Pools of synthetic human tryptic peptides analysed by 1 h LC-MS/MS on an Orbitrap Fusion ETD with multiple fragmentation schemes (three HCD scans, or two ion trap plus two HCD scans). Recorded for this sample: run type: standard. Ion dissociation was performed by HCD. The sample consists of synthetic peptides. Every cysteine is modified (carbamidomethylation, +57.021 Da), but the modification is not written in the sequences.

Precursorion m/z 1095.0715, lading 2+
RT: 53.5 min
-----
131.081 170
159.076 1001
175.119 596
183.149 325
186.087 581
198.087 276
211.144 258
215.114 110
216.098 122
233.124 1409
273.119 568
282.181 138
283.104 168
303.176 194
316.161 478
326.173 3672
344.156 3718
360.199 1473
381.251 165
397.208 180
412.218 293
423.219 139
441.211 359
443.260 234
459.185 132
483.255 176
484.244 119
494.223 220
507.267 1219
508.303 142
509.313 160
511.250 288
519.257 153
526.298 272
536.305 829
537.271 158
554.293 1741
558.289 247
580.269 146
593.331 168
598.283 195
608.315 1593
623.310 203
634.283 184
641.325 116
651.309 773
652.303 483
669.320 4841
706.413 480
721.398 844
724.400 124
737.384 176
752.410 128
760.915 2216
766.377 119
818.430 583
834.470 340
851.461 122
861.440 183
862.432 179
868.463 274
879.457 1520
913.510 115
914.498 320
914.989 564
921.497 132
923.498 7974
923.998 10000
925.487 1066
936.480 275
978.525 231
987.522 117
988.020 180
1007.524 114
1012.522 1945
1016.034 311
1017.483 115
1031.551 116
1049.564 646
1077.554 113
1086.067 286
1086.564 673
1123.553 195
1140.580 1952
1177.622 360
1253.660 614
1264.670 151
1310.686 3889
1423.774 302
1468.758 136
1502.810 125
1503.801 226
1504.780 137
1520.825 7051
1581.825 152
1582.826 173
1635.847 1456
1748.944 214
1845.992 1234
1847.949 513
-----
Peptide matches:
- ASGQPLDPIGLQSGFLTFGQR, secure
Modifications: none
Molecular formula: C98H153N27O30
Share of listed intensity explained: 90%
Bond coverage: 19 of 20
Precursor neutral mass: 2188.128 Da
Assignments: a2 = 131.081 | b2 = 159.076 | y1 = 175.119 | int. PL-CO = 183.149 | int. GQ = 186.087 | b3-H2O = 198.087 | int. PL = 211.144 | b3 = 216.098 | int. SGQ = 273.119 | y2 = 303.176 | a4 = 316.161 | int. PLD = 326.173 | b4 = 344.156 | y3 = 360.199 | int. PIGL = 381.251 | b5 = 441.211 | y4 = 507.267 | a6 = 526.298 | int. PLDPI = 536.305 | b6-NH3 = 537.271 | b6 = 554.293 | int. PLDPIG = 593.331 | y5 = 608.315 | a7 = 641.325 | b7-H2O = 651.309 | b7 = 669.320 | y6 = 721.398 | y14 2+ = 760.915 | b8 = 766.377 | y15 2+ = 818.430 | a9 = 851.461 | b9-H2O = 861.440 | b9-NH3 = 862.432 | y7 = 868.463 | b9 = 879.457 | y17-H2O 2+ = 914.498 | y17-NH3 2+ = 914.989 | y17 2+ = 923.498 | y17 2+ 13C = 923.998 | y8 = 925.487 | b10 = 936.480 | y18-H2O 2+ = 978.525 | y18 2+ = 987.522 | y18 2+ 13C = 988.020 | y19-NH3 2+ = 1007.524 | y9 = 1012.522 | y19 2+ = 1016.034 | b11-H2O = 1031.551 | b11 = 1049.564 | precursor-H2O 2+ = 1086.067 | precursor-NH3 2+ = 1086.564 | y10-NH3 = 1123.553 | y10 = 1140.580 | b12 = 1177.622 | y11 = 1253.660 | y12 = 1310.686 | y13 = 1423.774 | y14-H2O = 1502.810 | y14-NH3 = 1503.801 | y14 = 1520.825 | b16 = 1581.825 | b16 13C = 1582.826 | y15 = 1635.847 | y16 = 1748.944 | y17 = 1845.992